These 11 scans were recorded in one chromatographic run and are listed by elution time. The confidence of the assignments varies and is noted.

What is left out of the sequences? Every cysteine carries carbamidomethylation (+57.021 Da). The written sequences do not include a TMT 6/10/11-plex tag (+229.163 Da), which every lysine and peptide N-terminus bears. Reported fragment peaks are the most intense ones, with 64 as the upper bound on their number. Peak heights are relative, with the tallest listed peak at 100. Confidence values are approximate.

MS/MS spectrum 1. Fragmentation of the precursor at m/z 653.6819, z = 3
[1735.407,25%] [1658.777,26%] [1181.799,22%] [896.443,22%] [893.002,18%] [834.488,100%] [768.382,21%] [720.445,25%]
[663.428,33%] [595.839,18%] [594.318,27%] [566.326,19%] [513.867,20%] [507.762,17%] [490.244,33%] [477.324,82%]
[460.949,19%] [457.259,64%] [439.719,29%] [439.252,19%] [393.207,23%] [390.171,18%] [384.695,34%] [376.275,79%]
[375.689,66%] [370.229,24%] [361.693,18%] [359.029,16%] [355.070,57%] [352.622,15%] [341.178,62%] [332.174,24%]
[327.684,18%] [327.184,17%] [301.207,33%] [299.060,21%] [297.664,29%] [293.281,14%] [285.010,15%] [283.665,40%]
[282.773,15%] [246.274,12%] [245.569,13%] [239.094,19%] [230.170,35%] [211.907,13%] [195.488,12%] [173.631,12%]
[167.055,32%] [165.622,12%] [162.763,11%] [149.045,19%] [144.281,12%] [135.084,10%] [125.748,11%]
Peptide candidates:
#1 AS(-18.01)SHSSQTQGGGSVTK (0.75)
#2 ASS(-18.01)HSSQTQGGGSVTK (0.10)
Taxon: Homo sapiens | Neutral mass: 1958.024 Da
Fragment ions for the first candidate:
230.170,intact tag
297.664,b4++
301.207,b1+
332.174,b5-H2O++
341.178,b5++
370.229,b2+
375.689,b6-H2O++
376.275,y1+
384.695,b6++
439.252,b3-H2O+
439.719,b7-H2O++
457.259,b3+
477.324,y2+
490.244,b8-H2O++
566.326,a4+
594.318,b4+
663.428,y4+
720.445,y5+
768.382,b6+
834.488,y7+
896.443,b7+

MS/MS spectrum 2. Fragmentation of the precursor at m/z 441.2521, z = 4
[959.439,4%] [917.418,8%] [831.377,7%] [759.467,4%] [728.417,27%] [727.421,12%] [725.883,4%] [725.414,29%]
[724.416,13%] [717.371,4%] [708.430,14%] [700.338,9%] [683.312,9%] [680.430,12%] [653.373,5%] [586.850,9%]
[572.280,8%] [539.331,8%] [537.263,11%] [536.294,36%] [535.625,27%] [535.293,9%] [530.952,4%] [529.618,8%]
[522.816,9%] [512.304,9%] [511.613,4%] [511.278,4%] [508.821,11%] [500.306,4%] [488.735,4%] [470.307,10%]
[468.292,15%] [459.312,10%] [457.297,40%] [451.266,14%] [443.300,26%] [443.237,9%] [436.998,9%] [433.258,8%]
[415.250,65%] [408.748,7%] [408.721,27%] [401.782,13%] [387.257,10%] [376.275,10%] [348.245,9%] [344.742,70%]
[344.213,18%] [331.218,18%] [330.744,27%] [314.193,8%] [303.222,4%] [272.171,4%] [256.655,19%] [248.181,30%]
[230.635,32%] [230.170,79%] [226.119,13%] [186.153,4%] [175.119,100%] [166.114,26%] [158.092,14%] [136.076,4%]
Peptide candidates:
#1 TKPQMQEERR picked at isotope +1 (0.99)
Monoisotopic mass: 1759.9769 Da | Taxon: Homo sapiens | Neutral mass: 1760.979 Da (M+1 peak)
Fragment ions:
158.092,y1-NH3+
166.114,y2++
175.119,y1+
230.170,intact tag
230.635,y3++
303.222,a1+
314.193,y2-NH3+
331.218,b1+
344.742,b2++
443.237,y3-NH3+
457.297,b4++
488.735,y7++
522.816,b5++
537.263,y8++
572.280,y4-NH3+
586.850,b6++
700.338,y5-NH3+
717.371,y5+
831.377,y6-NH3+
959.439,y7-NH3+

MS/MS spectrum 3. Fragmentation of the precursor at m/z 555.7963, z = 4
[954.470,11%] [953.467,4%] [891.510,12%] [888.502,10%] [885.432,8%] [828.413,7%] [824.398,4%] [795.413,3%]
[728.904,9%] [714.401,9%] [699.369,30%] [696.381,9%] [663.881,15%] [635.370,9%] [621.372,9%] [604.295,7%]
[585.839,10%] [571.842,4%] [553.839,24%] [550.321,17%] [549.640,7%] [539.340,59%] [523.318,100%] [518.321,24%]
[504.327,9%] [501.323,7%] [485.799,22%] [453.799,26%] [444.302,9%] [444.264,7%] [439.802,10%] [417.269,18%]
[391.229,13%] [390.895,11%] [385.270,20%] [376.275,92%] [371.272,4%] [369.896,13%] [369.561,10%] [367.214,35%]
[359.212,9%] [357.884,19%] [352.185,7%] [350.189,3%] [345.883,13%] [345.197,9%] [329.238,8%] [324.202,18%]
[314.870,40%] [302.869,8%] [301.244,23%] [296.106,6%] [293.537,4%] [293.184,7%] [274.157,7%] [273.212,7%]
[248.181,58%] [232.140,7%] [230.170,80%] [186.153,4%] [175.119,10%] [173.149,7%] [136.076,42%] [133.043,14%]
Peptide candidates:
#1 VM(+15.99)KHEAYGECYK picked at isotope +2 (0.99)
Monoisotopic mass: 2217.1531 Da | Taxon: Homo sapiens | Neutral mass: 2219.156 Da (M+2 peak)
Fragment ions:
133.043,imm(C(cam))
136.076,imm(Y)
230.170,intact tag
301.244,a1+
324.202,b4+++
329.238,b1+
350.189,y3++
367.214,b5+++
376.275,y1+
390.895,b6+++
391.229,b6+++ isotope
417.269,b3++
485.799,b4++
539.340,y2+
550.321,b5++
585.839,b6++
699.369,y3+
828.413,y4+
885.432,y5+

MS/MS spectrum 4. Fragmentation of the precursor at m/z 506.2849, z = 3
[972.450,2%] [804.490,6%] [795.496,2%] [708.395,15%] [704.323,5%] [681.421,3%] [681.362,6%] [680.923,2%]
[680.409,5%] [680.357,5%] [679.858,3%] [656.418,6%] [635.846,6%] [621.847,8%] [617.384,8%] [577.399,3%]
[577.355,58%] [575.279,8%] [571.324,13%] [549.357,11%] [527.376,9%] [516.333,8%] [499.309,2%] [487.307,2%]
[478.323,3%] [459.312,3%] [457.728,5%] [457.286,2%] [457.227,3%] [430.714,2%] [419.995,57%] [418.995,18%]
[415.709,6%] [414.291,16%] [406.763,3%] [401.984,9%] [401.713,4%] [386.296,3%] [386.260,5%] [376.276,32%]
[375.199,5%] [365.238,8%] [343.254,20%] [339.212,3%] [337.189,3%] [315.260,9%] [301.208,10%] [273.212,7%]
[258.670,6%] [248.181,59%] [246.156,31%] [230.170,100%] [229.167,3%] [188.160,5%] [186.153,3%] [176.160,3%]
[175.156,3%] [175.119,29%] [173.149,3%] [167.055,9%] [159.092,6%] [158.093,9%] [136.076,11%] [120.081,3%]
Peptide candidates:
#1 ALLEREAEEAR picked at isotope +1 (0.99)
Monoisotopic mass: 1514.8256 Da | Taxon: Homo sapiens | Neutral mass: 1515.833 Da (M+1 peak)
Fragment ions:
158.093,y1-NH3+
175.119,y1+
230.170,intact tag
246.156,y2+
273.212,a1+
301.208,b1+
375.199,y3+
386.296,a2+
406.763,b5++
414.291,b2+
430.714,y7++
527.376,b3+
571.324,b8++
575.279,y5+
635.846,b9++
656.418,b4+
704.323,y6+
795.496,b5-NH3+

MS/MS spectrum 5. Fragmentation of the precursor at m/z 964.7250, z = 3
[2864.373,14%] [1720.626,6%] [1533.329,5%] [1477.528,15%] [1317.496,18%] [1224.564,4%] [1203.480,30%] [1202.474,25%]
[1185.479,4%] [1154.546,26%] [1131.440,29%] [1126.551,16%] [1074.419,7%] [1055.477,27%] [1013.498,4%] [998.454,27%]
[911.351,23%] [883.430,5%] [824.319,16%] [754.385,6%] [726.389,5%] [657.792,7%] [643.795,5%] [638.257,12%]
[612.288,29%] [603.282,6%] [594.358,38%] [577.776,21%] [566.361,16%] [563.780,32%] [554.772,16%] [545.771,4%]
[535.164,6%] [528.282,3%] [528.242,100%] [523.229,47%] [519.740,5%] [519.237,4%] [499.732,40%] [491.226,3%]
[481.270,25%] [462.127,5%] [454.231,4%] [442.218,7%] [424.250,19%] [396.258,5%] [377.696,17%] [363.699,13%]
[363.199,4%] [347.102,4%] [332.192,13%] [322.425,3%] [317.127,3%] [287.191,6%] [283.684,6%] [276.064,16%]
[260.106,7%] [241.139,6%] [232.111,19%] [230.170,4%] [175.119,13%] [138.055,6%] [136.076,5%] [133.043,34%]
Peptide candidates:
#1 GHGLCEDGVCVCDAGYSGEDCSTR picked at isotope +2 (0.90)
Monoisotopic mass: 2889.1625 Da | Taxon: Homo sapiens | Neutral mass: 2891.153 Da (M+2 peak)
Fragment ions:
133.043,imm(C(cam))
136.076,imm(Y)
175.119,y1+
230.170,intact tag
232.111,int VC-CO
241.139,b3++
260.106,int VC
276.064,int CD
287.191,b1+
317.127,int GVC
347.102,int CDA
363.199,y3+
377.696,b5++
396.258,a2+
424.250,b2+
442.218,b6++
462.127,int CEDG
481.270,b3+
499.732,b7++
519.237,b8-H2O++
519.740,b8-H2O++ isotope
523.229,y4+
528.242,b8++
535.164,int CVCD
566.361,a4+
577.776,b9++
594.358,b4+
638.257,y5+
657.792,b10++
726.389,a5+
754.385,b5+
824.319,y7+
883.430,b6+
911.351,y8+
998.454,b7+
1055.477,b8+
1074.419,y9+
1126.551,a9+
1131.440,y10+
1154.546,b9+
1202.474,y11+
1203.480,y11+ isotope
1317.496,y12+
1477.528,y13+

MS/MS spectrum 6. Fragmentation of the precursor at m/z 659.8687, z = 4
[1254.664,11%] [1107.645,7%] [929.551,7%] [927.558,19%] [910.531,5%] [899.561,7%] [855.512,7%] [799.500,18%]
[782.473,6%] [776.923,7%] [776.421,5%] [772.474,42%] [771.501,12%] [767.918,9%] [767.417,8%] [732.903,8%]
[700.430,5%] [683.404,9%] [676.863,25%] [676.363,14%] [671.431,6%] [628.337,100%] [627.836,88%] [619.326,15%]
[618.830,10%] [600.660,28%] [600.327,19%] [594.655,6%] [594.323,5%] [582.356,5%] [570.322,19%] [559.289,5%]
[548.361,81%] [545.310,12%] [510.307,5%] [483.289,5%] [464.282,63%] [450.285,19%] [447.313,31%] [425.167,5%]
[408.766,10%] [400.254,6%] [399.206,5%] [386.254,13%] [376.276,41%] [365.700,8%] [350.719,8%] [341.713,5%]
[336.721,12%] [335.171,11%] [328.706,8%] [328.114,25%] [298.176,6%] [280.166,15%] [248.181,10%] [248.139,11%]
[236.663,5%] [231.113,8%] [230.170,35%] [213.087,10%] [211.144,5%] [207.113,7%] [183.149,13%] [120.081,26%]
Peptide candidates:
#1 RNVTVQPDDPISFM(+15.99)QLTAK picked at isotope +2 (0.90)
Monoisotopic mass: 2633.4253 Da | Taxon: Homo sapiens | Neutral mass: 2635.446 Da (M+2 peak)
Fragment ions:
120.081,imm(F)
183.149,int PI-CO
211.144,int PI
213.087,int PD
230.170,intact tag
280.166,int PIS-H2O
298.176,int PIS
328.114,int PDD
341.713,b4-H2O++
350.719,b4++
376.276,y1+
386.254,y5-H2O++
400.254,b5++
425.167,int PDDP
447.313,y2+
464.282,b6++
483.289,b2-NH3+
548.361,y3+
570.322,b8++
582.356,b3-NH3+
618.830,b9-H2O++
619.326,b9-NH3++
627.836,b9++
628.337,b9++ isotope
676.363,b10++
676.863,b10++ isotope
683.404,b4-NH3+
700.430,b4+
732.903,b11++
767.417,b12-H2O++
767.918,b12-H2O++ isotope
771.501,a5+
772.474,y5-NH3+
776.421,b12++
776.923,b12++ isotope
782.473,b5-NH3+
799.500,b5+
899.561,a6+
910.531,b6-NH3+
927.558,b6+
1254.664,b9+

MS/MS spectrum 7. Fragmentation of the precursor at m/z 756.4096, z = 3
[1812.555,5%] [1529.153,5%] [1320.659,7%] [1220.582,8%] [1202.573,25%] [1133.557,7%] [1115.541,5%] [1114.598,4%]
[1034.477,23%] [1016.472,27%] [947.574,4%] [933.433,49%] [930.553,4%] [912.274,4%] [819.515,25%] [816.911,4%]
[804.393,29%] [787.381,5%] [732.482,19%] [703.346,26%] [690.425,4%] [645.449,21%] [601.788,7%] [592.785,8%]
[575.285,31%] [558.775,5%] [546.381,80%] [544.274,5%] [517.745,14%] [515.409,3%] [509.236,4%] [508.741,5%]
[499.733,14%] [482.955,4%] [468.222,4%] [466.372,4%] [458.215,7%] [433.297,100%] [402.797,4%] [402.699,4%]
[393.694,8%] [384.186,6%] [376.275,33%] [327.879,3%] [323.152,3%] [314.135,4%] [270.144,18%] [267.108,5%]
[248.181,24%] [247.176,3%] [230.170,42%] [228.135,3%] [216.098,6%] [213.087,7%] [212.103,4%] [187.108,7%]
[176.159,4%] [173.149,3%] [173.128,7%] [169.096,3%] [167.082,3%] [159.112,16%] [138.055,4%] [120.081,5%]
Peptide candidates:
#1 ETDQTETVSVQSSVLGK picked at isotope +1 (0.99)
Monoisotopic mass: 2265.2106 Da | Taxon: Homo sapiens | Neutral mass: 2266.207 Da (M+1 peak)
Fragment ions:
159.112,int VS-CO
169.096,int VS-H2O
187.108,int VS
216.098,int QS
228.135,int VQ
230.170,intact tag
376.275,y1+
433.297,y2+
546.381,y3+
575.285,b3+
645.449,y4+
703.346,b4+
732.482,y5+
804.393,b5+
819.515,y6+
930.553,y7-NH3+
933.433,b6+
947.574,y7+
1016.472,b7-H2O+
1034.477,b7+
1115.541,b8-H2O+
1133.557,b8+
1202.573,b9-H2O+
1220.582,b9+

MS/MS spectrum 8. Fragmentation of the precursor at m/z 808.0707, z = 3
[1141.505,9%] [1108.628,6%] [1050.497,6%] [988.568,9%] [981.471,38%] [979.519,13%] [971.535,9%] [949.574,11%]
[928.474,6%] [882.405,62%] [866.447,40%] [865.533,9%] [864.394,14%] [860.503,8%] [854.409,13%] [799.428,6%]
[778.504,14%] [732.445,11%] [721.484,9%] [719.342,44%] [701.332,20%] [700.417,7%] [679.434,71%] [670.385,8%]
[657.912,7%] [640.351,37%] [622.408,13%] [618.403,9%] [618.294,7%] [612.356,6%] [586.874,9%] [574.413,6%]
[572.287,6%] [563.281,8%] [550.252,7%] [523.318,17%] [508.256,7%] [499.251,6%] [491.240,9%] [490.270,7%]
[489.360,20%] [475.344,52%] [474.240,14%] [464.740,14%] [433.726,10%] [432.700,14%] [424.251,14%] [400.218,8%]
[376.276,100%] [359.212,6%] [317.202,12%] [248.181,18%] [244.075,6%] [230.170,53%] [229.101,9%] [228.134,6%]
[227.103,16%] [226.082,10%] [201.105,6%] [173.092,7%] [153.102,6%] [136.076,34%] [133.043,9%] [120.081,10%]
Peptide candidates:
#1 EDSGTYVCTAENSVGFVK picked at isotope +1 (0.98)
Monoisotopic mass: 2420.1935 Da | Taxon: Homo sapiens | Neutral mass: 2421.190 Da (M+1 peak)
Fragment ions:
120.081,imm(F)
133.043,imm(C(cam))
136.076,imm(Y)
173.092,int TA
230.170,intact tag
359.212,b1+
376.276,y1+
474.240,b2+
475.344,y2+
618.294,b4+
622.408,y3+
679.434,y4+
701.332,b5-H2O+
719.342,b5+
778.504,y5+
854.409,a6+
864.394,b6-H2O+
865.533,y6+
882.405,b6+
981.471,b7+
1108.628,y8+
1141.505,b8+

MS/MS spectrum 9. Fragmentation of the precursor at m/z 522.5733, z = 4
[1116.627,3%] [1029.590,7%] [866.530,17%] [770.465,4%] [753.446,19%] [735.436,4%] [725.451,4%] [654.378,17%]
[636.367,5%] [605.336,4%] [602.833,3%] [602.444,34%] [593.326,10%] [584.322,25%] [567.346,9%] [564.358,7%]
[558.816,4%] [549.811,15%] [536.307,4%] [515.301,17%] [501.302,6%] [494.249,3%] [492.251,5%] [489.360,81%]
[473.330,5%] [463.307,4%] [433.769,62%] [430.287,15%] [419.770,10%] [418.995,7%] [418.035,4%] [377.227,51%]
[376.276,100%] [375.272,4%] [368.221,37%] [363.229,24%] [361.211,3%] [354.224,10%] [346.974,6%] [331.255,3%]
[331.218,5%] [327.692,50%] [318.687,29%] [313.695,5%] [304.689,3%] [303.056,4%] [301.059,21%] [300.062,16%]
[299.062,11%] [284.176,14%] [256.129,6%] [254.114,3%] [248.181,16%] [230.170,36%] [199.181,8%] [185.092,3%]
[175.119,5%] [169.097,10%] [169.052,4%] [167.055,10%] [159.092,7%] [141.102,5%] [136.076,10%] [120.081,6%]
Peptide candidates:
#1 TVHSVLYSSPAILLK picked at isotope +1 (0.99)
Monoisotopic mass: 2085.2604 Da | Taxon: Homo sapiens | Neutral mass: 2086.264 Da (M+1 peak)
Fragment ions:
136.076,imm(Y)
141.102,int PA-CO
169.097,int PA
185.092,int SP
230.170,intact tag
256.129,int SPA
284.176,b3++
318.687,b4-H2O++
327.692,b4++
331.218,b1+
368.221,b5-H2O++
376.276,y1+
377.227,b5++
430.287,b2+
433.769,b6++
489.360,y2+
515.301,b7++
549.811,b8-H2O++
558.816,b8++
567.346,b3+
593.326,b9-H2O++
602.444,y3+
636.367,b4-H2O+
654.378,b4+
725.451,a5+
735.436,b5-H2O+
753.446,b5+
866.530,b6+
1029.590,b7+
1116.627,b8+

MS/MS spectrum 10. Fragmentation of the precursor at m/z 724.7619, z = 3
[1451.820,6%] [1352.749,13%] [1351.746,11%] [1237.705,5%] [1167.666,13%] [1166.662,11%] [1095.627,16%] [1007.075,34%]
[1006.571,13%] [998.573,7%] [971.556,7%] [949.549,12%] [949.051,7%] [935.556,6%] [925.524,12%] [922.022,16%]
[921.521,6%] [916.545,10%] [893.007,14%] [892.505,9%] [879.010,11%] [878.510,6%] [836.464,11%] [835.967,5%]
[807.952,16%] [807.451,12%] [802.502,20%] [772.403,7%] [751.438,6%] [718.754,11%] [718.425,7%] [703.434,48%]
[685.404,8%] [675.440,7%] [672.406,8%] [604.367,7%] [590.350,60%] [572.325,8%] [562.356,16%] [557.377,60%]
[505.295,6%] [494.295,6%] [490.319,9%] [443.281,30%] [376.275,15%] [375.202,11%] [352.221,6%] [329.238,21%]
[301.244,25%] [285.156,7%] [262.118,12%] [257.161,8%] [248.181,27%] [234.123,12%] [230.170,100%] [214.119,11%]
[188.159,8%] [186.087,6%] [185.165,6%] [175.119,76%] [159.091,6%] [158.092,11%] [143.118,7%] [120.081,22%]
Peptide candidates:
#1 VNFLVNAAGINRDGLLVR picked at isotope +2 (0.99)
Monoisotopic mass: 2169.2585 Da | Taxon: Homo sapiens | Neutral mass: 2171.264 Da (M+2 peak)
Fragment ions:
120.081,imm(F)
158.092,y1-NH3+
175.119,y1+
186.087,int NA
214.119,int VN
230.170,intact tag
234.123,int NF-CO
257.161,y2-NH3+
262.118,int NF
285.156,int VNA
301.244,a1+
329.238,b1+
375.202,int NFL
443.281,b2+
557.377,y5+
562.356,a3+
590.350,b3+
672.406,y6+
675.440,a4+
703.434,b4+
718.425,p-NH3+++
718.754,p-NH3+++ isotope
802.502,b5+
807.451,b13++
807.952,b13++ isotope
835.967,b14++
836.464,b14++ isotope
892.505,b15++
893.007,b15++ isotope
916.545,b6+
921.521,y17++
922.022,y17++ isotope
925.524,y8-NH3+
949.051,b16++
949.549,b16++ isotope
998.573,b17++
1095.627,y10-NH3+
1166.662,y11-NH3+
1167.666,y11-NH3+ isotope
1237.705,y12-NH3+
1351.746,y13-NH3+
1352.749,y13-NH3+ isotope

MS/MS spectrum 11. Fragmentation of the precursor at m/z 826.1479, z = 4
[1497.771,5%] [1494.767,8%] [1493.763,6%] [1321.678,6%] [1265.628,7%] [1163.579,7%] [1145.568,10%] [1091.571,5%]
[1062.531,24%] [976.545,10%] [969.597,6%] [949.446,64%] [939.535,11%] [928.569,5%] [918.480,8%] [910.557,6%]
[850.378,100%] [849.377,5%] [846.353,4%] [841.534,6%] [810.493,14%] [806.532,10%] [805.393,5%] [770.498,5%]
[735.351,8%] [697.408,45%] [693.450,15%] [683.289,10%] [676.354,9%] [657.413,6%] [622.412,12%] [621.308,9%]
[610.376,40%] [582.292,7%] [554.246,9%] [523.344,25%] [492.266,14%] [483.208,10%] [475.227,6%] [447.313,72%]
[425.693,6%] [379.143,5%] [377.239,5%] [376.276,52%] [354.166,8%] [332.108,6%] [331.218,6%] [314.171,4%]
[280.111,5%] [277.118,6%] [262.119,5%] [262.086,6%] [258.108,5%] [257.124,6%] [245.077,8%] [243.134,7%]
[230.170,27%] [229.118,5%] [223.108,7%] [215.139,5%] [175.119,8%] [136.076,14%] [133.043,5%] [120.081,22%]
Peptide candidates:
#1 FDENDVITCFANFESDEVELSYAK picked at isotope +1 (0.98)
Monoisotopic mass: 3299.5586 Da | Taxon: Homo sapiens | Neutral mass: 3300.562 Da (M+1 peak)
Fragment ions:
120.081,imm(F)
133.043,imm(C(cam))
136.076,imm(Y)
215.139,int IT
229.118,int EV
230.170,intact tag
243.134,int EL
245.077,int DE
262.086,int TC
262.119,int NF
277.118,int FE
332.108,int ESD
376.276,y1+
377.239,b1+
379.143,int CFA
447.313,y2+
492.266,b2+
610.376,y3+
621.308,b3+
676.354,y10-H2O++
697.408,y4+
735.351,b4+
810.493,y5+
850.378,b5+
939.535,y6+
949.446,b6+
1062.531,b7+
1145.568,b8-H2O+
1163.579,b8+

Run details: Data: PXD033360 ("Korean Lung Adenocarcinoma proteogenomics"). The sample was obtained from Homo sapiens. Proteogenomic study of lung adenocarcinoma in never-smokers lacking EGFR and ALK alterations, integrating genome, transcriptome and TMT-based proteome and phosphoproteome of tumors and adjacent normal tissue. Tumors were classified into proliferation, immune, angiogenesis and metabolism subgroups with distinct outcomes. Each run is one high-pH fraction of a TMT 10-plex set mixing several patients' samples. The sample: material: lung tissue; clinical group: never-smoker lung adenocarcinoma without EGFR or ALK alteration; extract: tryptic peptides, high-pH reversed-phase fraction, global proteome; fraction: 3. Proteins were digested with trypsin. How were the spectra acquired? On Q Exactive, using HCD.